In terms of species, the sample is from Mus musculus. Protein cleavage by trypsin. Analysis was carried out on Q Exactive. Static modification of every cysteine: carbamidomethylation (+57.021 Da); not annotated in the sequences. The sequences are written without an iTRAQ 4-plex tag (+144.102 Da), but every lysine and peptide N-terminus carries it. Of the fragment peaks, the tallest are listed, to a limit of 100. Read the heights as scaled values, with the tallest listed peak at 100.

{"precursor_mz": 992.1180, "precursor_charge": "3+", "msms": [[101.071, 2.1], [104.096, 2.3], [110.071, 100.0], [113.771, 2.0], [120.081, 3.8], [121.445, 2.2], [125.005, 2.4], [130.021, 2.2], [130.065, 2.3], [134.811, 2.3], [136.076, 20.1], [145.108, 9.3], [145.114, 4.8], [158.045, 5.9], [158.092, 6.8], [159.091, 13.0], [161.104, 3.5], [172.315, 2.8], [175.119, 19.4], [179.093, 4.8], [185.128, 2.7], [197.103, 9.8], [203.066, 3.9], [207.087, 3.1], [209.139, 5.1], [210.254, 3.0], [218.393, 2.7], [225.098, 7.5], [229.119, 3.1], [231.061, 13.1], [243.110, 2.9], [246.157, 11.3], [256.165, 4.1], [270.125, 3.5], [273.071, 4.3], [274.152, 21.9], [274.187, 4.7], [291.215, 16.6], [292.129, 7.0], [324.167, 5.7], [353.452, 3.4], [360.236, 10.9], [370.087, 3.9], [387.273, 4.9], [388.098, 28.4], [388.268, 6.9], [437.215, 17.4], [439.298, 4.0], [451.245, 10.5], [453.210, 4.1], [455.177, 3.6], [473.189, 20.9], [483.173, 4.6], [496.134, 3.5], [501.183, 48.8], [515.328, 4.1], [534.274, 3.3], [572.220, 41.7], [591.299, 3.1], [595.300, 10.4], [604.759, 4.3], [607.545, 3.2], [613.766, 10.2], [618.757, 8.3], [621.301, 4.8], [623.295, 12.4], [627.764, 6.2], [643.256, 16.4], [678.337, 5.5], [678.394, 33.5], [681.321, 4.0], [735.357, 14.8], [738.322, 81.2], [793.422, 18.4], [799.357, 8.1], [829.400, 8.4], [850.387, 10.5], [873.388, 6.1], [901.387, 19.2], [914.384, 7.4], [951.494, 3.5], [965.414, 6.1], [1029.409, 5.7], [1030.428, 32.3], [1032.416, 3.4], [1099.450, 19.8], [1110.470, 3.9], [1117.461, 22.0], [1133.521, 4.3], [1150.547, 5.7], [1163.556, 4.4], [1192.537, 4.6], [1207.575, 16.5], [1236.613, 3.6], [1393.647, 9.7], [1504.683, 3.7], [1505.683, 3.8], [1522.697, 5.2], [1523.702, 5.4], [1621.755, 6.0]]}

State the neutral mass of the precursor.
The calculation (m/z − 1.00728) × 3 returns 2973.332 Da.

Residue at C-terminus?
Arginine, written R.

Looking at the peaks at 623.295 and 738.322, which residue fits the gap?
Gap 115.027: aspartate (D), residue mass 115.027.

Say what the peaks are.
175.119	y1 +R
274.187	y2 +V
387.273	y3 +L
515.328	y4 +Q
678.394	y5 +Y
793.422	y6 +D
1150.547	y9 +NQD
1207.575	y10 +G
1393.647	y11 +W
1522.697	y12 +E
1621.755	y13 +V
274.152	b1 +E
437.215	b2 +Y
623.295	b3 +W
738.322	b4 +D
901.387	b5 +Y
1030.428	b6 +E
1117.461	b7 +S
627.764	b8^2 +H
158.092	y1-NH3
1133.521	y9-NH3
1504.683	y12-H2O
1099.450	b7-H2O
618.757	b8-H2O^2
246.157	a1
595.300	a3
873.388	a5
197.103	internal SH-CO
203.066	internal DD-CO
207.087	internal SH-H2O
225.098	internal SH
229.119	internal VE
231.061	internal DD
243.110	internal NQ
292.129	internal YQ
324.167	internal SHV
453.210	internal ESHV
101.071	imm(Q)
110.071	imm(H)
136.076	imm(Y)
159.091	imm(W)
145.108	tag ion
1505.683	y12-H2O iso1
1523.702	y12 iso1

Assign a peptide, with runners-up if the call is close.
EYWDYESHVVEWGNQDDYQLVR - 99%

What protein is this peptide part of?
Casein kinase II subunit alpha (Csnk2a1, Q60737), residues 22 to 43.

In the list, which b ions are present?
b1, b2, b3, b4, b5, b6, b7 and b8.

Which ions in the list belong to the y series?
y1, y2, y3, y4, y5, y6, y9, y10, y11, y12 and y13.

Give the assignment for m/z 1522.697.
The peak at m/z 1522.697 is assigned to y12, which represents the last 12 residues (EWGNQDDYQLVR), charge 1+.